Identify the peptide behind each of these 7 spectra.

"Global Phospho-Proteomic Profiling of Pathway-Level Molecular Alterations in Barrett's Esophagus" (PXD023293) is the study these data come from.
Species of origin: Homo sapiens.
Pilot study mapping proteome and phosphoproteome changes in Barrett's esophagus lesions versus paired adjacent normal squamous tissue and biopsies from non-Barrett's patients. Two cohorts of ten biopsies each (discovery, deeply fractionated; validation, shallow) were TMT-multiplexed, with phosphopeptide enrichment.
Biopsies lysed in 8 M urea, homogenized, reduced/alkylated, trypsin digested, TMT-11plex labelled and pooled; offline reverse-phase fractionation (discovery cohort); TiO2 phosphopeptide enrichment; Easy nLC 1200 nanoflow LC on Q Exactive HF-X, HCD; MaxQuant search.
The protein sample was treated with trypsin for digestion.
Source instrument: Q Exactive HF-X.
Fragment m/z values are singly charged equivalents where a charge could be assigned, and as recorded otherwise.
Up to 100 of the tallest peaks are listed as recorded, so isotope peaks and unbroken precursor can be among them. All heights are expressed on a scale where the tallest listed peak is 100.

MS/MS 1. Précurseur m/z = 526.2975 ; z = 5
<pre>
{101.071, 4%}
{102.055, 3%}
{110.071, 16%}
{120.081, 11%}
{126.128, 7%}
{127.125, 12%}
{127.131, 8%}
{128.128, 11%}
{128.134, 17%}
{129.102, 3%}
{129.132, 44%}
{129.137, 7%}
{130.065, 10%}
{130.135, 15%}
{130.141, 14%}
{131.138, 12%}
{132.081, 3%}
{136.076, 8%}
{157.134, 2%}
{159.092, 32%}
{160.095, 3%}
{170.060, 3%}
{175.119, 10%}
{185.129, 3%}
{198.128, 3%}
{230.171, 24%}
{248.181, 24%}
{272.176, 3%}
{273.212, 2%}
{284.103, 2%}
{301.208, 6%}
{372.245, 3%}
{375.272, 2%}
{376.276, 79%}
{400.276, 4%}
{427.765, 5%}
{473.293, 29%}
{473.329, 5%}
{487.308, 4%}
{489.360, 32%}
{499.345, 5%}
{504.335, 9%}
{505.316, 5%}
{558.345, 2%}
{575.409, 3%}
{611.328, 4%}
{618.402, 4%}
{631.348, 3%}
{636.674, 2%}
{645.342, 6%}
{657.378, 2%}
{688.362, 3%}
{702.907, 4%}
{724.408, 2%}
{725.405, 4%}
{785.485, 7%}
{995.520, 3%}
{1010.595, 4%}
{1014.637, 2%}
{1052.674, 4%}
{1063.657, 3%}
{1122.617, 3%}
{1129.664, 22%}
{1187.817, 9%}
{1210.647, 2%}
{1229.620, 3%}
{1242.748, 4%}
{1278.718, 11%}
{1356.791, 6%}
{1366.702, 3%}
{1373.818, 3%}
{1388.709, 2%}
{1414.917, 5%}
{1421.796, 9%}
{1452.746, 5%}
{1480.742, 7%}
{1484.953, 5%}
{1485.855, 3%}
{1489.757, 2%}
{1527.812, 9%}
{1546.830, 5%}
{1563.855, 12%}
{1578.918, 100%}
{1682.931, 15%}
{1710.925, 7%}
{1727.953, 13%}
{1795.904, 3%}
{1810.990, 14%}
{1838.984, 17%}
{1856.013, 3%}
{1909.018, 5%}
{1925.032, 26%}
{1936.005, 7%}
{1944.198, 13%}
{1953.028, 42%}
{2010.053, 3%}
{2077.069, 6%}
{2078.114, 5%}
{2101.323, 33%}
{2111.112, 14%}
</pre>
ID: K(+229.16)DVGRPQPGRENFQNWLK(+229.16)
Assignment confidence: 0.90
Could also be: (+229.16)-KDVGRPQPGRENFQNWLK(+229.16) [0.10]
Modified residues: a TMT 6/10/11-plex tag on K1 and a TMT 6/10/11-plex tag on K18
Chemical formula: C112[13C]8H189N33[15N]2O31
Theoretical neutral mass: 2626.4498 Da
Precursor mass error: +0.5 ppm
Matched intensity: 52%
Protein: Transgelin-2 (TAGLN2, P37802)
Neutral mass: 2626.451 Da
Peak identities for the leading candidate: 101.071: Q immonium, 102.055: E immonium, 120.081: F immonium, 126.128: reporter, 127.125: reporter, 127.131: reporter, 128.128: reporter, 128.134: reporter, 129.132: reporter, 129.137: reporter, 130.135: reporter, 130.141: reporter, 131.138: reporter, 159.092: W immonium, 160.095: W immonium M+1, 230.171: cleaved tag, 376.276: y1, 473.293: b2, 489.360: y2, 645.342: y8-H2O++, 725.405: b11++, 785.485: b5, 1010.595: b7, 1546.830: b12-NH3, 1563.855: b12, 1682.931: a13, 1710.925: b13, 1810.990: a14, 1838.984: b14, 1925.032: a15, 1936.005: b15-NH3, 1953.028: b15

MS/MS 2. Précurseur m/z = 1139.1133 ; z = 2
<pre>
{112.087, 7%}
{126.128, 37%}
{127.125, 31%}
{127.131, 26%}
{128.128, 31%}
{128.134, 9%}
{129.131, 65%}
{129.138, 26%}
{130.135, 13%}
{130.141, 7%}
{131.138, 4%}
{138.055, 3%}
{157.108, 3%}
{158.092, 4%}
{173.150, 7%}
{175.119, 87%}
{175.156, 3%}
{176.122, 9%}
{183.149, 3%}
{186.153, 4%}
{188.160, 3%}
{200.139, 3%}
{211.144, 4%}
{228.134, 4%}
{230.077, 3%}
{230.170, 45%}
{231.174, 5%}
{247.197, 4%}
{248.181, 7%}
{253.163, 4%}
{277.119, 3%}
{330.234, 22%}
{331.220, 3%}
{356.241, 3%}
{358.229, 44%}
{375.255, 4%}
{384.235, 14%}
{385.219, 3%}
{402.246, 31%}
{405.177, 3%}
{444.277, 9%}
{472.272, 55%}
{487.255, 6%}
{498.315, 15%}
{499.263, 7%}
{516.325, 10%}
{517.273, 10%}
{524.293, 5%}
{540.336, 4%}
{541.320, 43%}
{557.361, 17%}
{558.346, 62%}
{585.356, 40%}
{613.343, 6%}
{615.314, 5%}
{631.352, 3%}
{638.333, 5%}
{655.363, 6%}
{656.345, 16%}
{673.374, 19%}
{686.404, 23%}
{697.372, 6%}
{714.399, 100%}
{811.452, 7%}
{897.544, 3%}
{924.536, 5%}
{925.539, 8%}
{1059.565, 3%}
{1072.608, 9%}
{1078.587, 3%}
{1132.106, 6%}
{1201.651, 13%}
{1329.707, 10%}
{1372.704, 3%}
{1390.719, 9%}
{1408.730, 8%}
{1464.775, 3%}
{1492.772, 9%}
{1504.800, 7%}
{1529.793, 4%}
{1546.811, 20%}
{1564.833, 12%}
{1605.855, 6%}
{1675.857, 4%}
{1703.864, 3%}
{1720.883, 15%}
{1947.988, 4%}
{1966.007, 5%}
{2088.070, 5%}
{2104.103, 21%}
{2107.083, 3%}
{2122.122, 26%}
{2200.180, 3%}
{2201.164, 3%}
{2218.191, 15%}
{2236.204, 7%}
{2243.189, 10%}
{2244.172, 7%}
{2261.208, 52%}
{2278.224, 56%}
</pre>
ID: (+229.16)-QNLEPLFEQYIN(+0.98)NLRR
Assignment confidence: 0.90
Could also be: none
Modified residues: a TMT 6/10/11-plex tag on the N-terminus and deamidation on N12
Chemical formula: C99[13C]4H162N27[15N]O30
Theoretical neutral mass: 2276.2116 Da
Precursor mass error: +0.2 ppm
Matched intensity: 66%
Neutral mass: 2276.212 Da
Peak identities: 112.087: R-NH3 immonium, 126.128: reporter, 127.125: reporter, 127.131: reporter, 128.128: reporter, 128.134: reporter, 129.131: reporter, 129.138: reporter, 130.135: reporter, 130.141: reporter, 131.138: reporter, 157.108: y1-H2O, 158.092: y1-NH3, 175.119: y1, 176.122: y1 M+1, 183.149: internal PL-CO, 200.139: internal NL-CO, 211.144: internal PL, 228.134: internal NL, 230.077: internal N(+0.98)N, 230.170: cleaved tag, 231.174: cleaved tag M+1, 277.119: internal FE, 330.234: a1, 331.220: y2, 358.229: b1, 384.235: internal NLR, 405.177: internal FEQ, 444.277: a2, 472.272: b2, 487.255: internal EPLF, 499.263: internal N(+0.98)NLR, 540.336: y4-H2O, 541.320: y4-NH3, 557.361: a3, 558.346: y4, 585.356: b3, 615.314: internal PLFEQ, 656.345: y5-NH3, 673.374: y5, 686.404: a4, 697.372: b4-NH3, 714.399: b4, 811.452: b5, 924.536: b6, 1546.811: y12-NH3, 1675.857: y13-NH3

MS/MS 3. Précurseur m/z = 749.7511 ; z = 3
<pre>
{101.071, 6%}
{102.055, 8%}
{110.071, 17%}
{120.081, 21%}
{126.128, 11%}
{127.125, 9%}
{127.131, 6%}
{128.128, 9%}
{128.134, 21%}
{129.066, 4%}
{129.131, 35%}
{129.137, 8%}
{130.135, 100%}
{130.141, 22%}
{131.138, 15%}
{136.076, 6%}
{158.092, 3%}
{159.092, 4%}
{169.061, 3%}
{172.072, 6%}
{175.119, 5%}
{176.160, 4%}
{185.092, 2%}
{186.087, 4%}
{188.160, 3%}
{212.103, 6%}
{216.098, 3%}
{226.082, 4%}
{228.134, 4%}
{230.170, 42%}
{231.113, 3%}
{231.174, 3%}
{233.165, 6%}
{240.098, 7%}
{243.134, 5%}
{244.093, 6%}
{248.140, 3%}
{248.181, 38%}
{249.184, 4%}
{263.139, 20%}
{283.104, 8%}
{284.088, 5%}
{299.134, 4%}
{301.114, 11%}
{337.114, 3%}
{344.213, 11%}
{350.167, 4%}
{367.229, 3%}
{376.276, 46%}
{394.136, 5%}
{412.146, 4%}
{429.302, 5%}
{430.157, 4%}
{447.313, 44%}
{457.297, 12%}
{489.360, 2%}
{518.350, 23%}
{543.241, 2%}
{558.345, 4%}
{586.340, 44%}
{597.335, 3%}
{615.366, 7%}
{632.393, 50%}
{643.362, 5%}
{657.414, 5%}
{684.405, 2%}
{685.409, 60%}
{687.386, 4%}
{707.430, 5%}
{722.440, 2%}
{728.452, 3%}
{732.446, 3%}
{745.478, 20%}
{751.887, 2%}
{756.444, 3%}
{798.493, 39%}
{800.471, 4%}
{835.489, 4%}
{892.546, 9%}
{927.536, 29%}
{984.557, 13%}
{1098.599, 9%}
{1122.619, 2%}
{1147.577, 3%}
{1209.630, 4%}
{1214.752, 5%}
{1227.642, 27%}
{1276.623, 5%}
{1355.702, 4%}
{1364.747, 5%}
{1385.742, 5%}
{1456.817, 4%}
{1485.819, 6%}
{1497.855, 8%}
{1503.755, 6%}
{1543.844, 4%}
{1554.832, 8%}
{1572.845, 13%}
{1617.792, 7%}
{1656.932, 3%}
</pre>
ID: (+229.16)-NIEVLEGNEQFINAAK(+229.16)
Assignment confidence: 0.99
Could also be: none
Modified residues: a TMT 6/10/11-plex tag on the N-terminus and a TMT 6/10/11-plex tag on K16
Chemical formula: C94[13C]8H165N23[15N]2O31
Theoretical neutral mass: 2246.2312 Da
Precursor mass error: +0.1 ppm
Matched intensity: 75%
Neutral mass: 2246.231 Da
Peak identities: 101.071: Q immonium, 102.055: E immonium, 120.081: F immonium, 126.128: reporter, 127.125: reporter, 127.131: reporter, 128.128: reporter, 128.134: reporter, 129.131: reporter, 129.137: reporter, 130.135: reporter, 130.141: reporter, 131.138: reporter, 158.092: internal NA-CO, 172.072: internal GN, 186.087: internal NA, 216.098: internal NE-CO, 226.082: internal NE-H2O, 228.134: internal IN, 230.170: cleaved tag, 231.174: cleaved tag M+1, 243.134: internal IE, 244.093: internal NE, 283.104: internal EGN-H2O, 301.114: internal EGN, 344.213: b1, 376.276: y1, 429.302: a2, 430.157: internal EGNE, 447.313: y2, 457.297: b2, 518.350: y3, 558.345: a3, 586.340: b3, 615.366: y4-NH3, 632.393: y4, 657.414: a4, 685.409: b4, 728.452: y5-NH3, 745.478: y5, 798.493: b5, 892.546: y6, 927.536: b6, 984.557: b7, 1098.599: b8, 1209.630: b9-H2O, 1227.642: b9, 1355.702: b10

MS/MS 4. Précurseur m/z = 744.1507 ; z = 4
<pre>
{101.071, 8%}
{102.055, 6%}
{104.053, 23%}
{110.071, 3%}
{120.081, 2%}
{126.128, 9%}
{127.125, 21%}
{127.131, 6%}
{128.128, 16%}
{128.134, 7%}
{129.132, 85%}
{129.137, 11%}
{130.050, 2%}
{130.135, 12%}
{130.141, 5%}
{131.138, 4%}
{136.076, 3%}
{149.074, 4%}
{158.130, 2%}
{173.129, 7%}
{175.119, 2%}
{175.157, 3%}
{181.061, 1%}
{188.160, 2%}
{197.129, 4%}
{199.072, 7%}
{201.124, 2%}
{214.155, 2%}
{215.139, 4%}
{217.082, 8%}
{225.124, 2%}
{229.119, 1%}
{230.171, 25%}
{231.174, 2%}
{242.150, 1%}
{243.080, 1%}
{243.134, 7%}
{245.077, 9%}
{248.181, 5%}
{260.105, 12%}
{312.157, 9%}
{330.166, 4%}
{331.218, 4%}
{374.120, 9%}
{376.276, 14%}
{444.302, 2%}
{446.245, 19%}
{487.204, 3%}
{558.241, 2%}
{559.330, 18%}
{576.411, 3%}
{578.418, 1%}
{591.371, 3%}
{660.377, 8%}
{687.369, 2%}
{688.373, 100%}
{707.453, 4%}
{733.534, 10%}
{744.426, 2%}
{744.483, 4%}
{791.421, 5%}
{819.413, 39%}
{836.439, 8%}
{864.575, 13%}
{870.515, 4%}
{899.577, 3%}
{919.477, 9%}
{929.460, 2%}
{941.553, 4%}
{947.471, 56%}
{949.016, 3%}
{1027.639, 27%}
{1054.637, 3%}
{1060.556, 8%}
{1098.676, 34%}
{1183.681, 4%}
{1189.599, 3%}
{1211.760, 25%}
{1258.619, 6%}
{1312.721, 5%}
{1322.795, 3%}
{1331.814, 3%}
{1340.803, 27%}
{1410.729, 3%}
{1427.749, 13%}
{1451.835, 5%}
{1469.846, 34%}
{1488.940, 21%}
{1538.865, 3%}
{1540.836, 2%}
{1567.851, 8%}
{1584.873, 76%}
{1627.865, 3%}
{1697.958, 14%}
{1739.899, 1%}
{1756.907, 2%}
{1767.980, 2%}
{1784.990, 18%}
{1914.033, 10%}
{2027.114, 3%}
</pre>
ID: (+229.16)-TDLEMQIESLN(+0.98)EELAYMK(+229.16)K(+229.16)
Assignment confidence: 0.98
Could also be: none
Modified residues: a TMT 6/10/11-plex tag on the N-terminus, deamidation on N11, a TMT 6/10/11-plex tag on K18 and a TMT 6/10/11-plex tag on K19
Chemical formula: C122[13C]12H220N25[15N]3O42S2
Theoretical neutral mass: 2972.5695 Da
Precursor mass error: +1.4 ppm
Matched intensity: 87%
Neutral mass: 2972.574 Da
Peak identities: 101.071: Q immonium, 102.055: E immonium, 104.053: M immonium, 126.128: reporter, 127.125: reporter, 127.131: reporter, 128.128: reporter, 128.134: reporter, 129.132: reporter, 129.137: reporter, 130.135: reporter, 130.141: reporter, 131.138: reporter, 136.076: Y immonium, 173.129: internal SL-CO, 199.072: internal ES-H2O, 201.124: internal SL, 214.155: internal QI-CO, 215.139: internal LE-CO, 217.082: internal ES, 225.124: internal LE-H2O, 229.119: internal DL, 230.171: cleaved tag, 231.174: cleaved tag M+1, 242.150: internal QI, 243.134: internal LE, 245.077: internal N(+0.98)E, 260.105: internal MQ, 312.157: internal IES-H2O, 330.166: internal IES, 331.218: b1, 374.120: internal N(+0.98)EE, 376.276: y1, 446.245: b2, 487.204: internal LN(+0.98)EE, 559.330: b3, 660.377: a4, 688.373: b4, 733.534: y2, 791.421: a5, 819.413: b5, 864.575: y3, 919.477: a6, 929.460: b6-H2O, 947.471: b6, 1027.639: y4, 1060.556: b7, 1098.676: y5, 1189.599: b8, 1211.760: y6, 1258.619: b9-H2O, 1322.795: y7-H2O, 1340.803: y7, 1451.835: y8-H2O, 1469.846: y8, 1567.851: y9-NH3, 1584.873: y9, 1697.958: y10, 1784.990: y11, 1914.033: y12, 2027.114: y13

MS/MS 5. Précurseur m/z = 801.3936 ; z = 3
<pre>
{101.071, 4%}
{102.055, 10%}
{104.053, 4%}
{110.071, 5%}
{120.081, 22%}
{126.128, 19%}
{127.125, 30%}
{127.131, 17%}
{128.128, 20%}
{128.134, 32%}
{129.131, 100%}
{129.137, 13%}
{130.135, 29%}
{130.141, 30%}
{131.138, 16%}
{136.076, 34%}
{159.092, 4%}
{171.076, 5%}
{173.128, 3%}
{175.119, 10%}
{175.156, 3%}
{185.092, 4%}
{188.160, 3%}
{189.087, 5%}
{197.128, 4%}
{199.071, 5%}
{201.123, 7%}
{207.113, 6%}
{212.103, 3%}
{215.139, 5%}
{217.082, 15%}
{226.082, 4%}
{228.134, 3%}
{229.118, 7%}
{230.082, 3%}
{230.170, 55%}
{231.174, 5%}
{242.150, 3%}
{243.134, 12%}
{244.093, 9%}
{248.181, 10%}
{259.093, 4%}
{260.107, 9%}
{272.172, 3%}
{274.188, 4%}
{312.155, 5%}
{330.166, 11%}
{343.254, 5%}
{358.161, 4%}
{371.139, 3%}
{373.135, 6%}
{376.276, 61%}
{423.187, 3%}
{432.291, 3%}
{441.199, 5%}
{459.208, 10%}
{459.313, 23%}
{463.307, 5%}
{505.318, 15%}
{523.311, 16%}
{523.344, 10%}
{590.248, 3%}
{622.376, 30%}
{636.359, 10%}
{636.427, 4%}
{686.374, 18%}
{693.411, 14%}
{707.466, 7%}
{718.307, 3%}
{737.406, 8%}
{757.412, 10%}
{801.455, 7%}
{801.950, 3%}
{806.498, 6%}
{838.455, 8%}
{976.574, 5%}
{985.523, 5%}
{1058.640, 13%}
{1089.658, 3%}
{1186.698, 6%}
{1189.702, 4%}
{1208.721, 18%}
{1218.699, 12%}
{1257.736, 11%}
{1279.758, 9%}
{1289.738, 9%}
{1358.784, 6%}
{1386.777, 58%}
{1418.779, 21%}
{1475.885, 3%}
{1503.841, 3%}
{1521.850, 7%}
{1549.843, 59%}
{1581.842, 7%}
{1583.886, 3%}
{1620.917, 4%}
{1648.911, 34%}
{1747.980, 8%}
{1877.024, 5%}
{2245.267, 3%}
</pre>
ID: TDLEMQIESLNEELAYM(+15.99)K(+229.16)
Assignment confidence: 0.99
Could also be: none
Modified residues: oxidation on M17 and a TMT 6/10/11-plex tag on K18
Chemical formula: C100[13C]4H169N22[15N]O37S2
Theoretical neutral mass: 2401.1596 Da
Precursor mass error: -0.2 ppm
Matched intensity: 54%
Neutral mass: 2401.159 Da
Peak identities: 101.071: Q immonium, 102.055: E immonium, 104.053: M immonium, 126.128: reporter, 127.125: reporter, 127.131: reporter, 128.128: reporter, 128.134: reporter, 129.131: reporter, 129.137: reporter, 130.135: reporter, 130.141: reporter, 131.138: reporter, 136.076: Y immonium, 189.087: a2, 199.071: b2-H2O, 217.082: b2, 230.170: cleaved tag, 231.174: cleaved tag M+1, 312.155: b3-H2O, 330.166: b3, 358.161: internal DLE, 373.135: internal NEE, 376.276: y1, 441.199: b4-H2O, 459.208: b4, 459.313: y2-CH4SO, 523.311: y2, 590.248: b5, 622.376: y3-CH4SO, 686.374: y3, 693.411: y4-CH4SO, 718.307: b6, 757.412: y4, 806.498: y5-CH4SO

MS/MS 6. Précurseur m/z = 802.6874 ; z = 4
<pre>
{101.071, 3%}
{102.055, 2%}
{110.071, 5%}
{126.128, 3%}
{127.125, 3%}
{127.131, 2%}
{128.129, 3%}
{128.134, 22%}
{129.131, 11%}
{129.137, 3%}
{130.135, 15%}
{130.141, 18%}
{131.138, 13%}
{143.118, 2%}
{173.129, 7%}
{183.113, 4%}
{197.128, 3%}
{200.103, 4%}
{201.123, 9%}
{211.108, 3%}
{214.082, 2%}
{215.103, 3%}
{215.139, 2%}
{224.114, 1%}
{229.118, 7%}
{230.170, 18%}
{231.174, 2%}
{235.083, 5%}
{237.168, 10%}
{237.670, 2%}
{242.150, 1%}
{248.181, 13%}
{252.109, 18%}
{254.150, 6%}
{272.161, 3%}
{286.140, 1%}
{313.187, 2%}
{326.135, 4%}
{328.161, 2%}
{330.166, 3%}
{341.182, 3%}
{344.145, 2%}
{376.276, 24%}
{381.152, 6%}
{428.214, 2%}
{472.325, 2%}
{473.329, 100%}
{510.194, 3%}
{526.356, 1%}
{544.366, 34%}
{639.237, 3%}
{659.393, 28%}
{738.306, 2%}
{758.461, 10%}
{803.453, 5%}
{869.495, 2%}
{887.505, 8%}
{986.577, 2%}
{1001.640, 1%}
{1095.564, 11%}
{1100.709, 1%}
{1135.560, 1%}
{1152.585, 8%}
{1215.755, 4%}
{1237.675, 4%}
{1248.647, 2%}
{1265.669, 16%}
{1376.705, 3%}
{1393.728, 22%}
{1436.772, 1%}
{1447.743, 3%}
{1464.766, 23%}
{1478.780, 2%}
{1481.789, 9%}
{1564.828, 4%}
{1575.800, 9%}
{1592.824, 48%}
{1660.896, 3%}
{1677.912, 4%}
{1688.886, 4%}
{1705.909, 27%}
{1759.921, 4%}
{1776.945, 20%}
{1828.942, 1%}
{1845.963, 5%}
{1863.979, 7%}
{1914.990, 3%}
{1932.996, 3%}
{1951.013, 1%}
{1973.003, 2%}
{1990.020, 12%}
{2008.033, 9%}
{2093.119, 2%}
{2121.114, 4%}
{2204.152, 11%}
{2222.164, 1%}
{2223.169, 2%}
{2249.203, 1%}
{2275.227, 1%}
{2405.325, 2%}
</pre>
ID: NHEEEVK(+229.16)GLQAQIASSGLTVEVDAPK(+229.16)
Assignment confidence: 0.99
Could also be: none
Modified residues: a TMT 6/10/11-plex tag on K7 and a TMT 6/10/11-plex tag on K26
Chemical formula: C133[13C]8H233N35[15N]2O47
Theoretical neutral mass: 3206.7189 Da
Precursor mass error: +0.5 ppm
Matched intensity: 92%
Protein: Keratin, type I cytoskeletal 18 (KRT18, P05783)
Neutral mass: 3206.720 Da
Peak identities: 101.071: Q immonium, 102.055: E immonium, 110.071: H immonium, 126.128: reporter, 127.125: reporter, 127.131: reporter, 128.129: reporter, 128.134: reporter, 129.131: reporter, 129.137: reporter, 130.135: reporter, 130.141: reporter, 131.138: reporter, 173.129: internal TV-CO, 183.113: internal TV-H2O, 197.128: internal LT-H2O, 200.103: internal QA, 201.123: internal TV, 211.108: internal EV-H2O, 215.103: internal VD, 215.139: internal LT, 224.114: a2, 229.118: internal EV, 230.170: cleaved tag, 231.174: cleaved tag M+1, 235.083: b2-NH3, 237.168: y2++, 237.670: y2++ M+1, 242.150: internal LQ, 252.109: b2, 254.150: internal IAS-H2O, 272.161: internal IAS, 286.140: internal VDA, 313.187: internal LQA, 326.135: internal EVD-H2O, 328.161: internal QAQ, 330.166: internal TVE, 344.145: internal EVD, 376.276: y1, 381.152: b3, 473.329: y2, 510.194: b4, 526.356: y3-H2O, 544.366: y3, 639.237: b5, 659.393: y4, 738.306: b6, 758.461: y5, 869.495: y6-H2O, 887.505: y6, 986.577: y7, 1095.564: b7, 1135.560: b8-NH3, 1152.585: b8, 1237.675: a9, 1248.647: b9-NH3, 1265.669: b9, 1376.705: b10-NH3, 1393.728: b10, 1436.772: a11, 1447.743: b11-NH3, 1464.766: b11, 1564.828: a12, 1575.800: b12-NH3, 1592.824: b12, 1677.912: a13, 1688.886: b13-NH3, 1705.909: b13, 1759.921: b14-NH3, 1776.945: b14, 1845.963: b15-H2O, 1863.979: b15, 1932.996: b16-H2O, 1951.013: b16, 1990.020: b17-H2O, 2008.033: b17, 2093.119: a18, 2121.114: b18, 2204.152: b19-H2O, 2222.164: b19, 2223.169: b19 M+1

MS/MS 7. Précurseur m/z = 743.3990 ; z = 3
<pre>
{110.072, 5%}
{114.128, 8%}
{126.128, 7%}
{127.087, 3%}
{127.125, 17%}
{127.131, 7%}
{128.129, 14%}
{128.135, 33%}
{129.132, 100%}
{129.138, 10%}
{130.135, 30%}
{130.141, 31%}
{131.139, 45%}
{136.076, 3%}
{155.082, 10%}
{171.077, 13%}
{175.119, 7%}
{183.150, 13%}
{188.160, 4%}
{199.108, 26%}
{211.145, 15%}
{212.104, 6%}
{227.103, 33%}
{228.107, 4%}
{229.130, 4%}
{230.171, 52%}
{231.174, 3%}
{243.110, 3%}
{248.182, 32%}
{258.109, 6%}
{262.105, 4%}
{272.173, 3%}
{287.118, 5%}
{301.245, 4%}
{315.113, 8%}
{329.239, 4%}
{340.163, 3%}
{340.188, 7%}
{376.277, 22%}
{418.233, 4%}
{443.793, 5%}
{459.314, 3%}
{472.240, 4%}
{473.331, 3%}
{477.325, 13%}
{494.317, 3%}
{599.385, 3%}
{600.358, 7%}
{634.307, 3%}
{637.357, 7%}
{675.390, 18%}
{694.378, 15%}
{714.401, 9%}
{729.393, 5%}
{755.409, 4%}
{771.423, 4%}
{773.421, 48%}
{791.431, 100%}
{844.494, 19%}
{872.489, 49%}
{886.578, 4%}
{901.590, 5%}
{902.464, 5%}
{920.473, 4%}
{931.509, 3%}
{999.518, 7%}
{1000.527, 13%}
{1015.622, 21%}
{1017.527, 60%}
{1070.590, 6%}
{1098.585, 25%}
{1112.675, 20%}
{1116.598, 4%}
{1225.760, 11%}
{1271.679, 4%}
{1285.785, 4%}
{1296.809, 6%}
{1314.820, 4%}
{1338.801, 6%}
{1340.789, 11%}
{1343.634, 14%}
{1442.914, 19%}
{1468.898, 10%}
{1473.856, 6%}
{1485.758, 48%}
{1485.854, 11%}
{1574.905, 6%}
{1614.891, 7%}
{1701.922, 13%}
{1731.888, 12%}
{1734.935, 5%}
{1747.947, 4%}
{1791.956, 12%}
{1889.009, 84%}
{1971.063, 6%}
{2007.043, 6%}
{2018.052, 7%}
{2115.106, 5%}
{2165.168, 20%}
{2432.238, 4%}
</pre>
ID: IPEPGC(+57.02)TK(+229.16)VPEPGC(+57.02)TK(+229.16)
Assignment confidence: 0.99
Could also be: none
Modified residues: carbamidomethylation on C6, a TMT 6/10/11-plex tag on K8, carbamidomethylation on C14 and a TMT 6/10/11-plex tag on K16
Chemical formula: C91[13C]8H164N22[15N]2O29S2
Theoretical neutral mass: 2227.1747 Da
Precursor mass error: +0.2 ppm
Matched intensity: 67%
Protein: Small proline-rich protein 3 (SPRR3, Q9UBC9)
Neutral mass: 2227.175 Da
Peak identities: 126.128: reporter, 127.087: internal PG-CO, 127.125: reporter, 127.131: reporter, 128.129: reporter, 128.135: reporter, 129.132: reporter, 129.138: reporter, 130.135: reporter, 130.141: reporter, 131.139: reporter, 155.082: internal PG, 183.150: a2, 199.108: internal PE-CO, 211.145: b2, 227.103: internal PE, 228.107: internal PE M+1, 230.171: cleaved tag, 231.174: cleaved tag M+1, 315.113: internal PGC(+57.02), 340.188: b3, 376.277: y1, 459.314: y2-H2O, 477.325: y2, 637.357: y3, 694.378: y4, 773.421: y5-H2O, 791.431: y5, 872.489: internal PGC(+57.02)TK(+229.16)V, 902.464: y6-H2O, 920.473: y6, 999.518: y7-H2O, 1000.527: y14-H2O++, 1017.527: y7, 1098.585: y8-H2O, 1116.598: y8, 1473.856: y9, 1574.905: y10, 1734.935: y11, 1791.956: y12, 1889.009: y13, 2018.052: y14, 2115.106: y15